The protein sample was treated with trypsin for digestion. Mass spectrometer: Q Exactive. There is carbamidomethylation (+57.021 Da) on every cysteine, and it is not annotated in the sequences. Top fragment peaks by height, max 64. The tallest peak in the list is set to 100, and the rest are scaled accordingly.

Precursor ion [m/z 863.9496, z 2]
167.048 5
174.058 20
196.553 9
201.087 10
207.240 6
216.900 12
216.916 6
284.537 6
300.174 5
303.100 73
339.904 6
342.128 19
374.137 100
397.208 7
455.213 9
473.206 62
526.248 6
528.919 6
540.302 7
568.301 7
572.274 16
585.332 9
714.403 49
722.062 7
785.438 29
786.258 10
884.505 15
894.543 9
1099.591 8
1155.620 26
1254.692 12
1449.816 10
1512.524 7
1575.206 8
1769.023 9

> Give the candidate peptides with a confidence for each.
1. [+42.0106]-MEAVVGDVVAPEDLLK (very high, 99%)

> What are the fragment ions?
374.137,b3
303.100,b2
473.206,b4
714.403,y6
785.438,y7
1155.620,y11
174.058,b1
342.128,int. PED
572.274,b5
884.505,y8
1254.692,y12
201.087,int. EA
455.213,int. PEDL
568.301,int. PEDLL
397.208,int. VAPE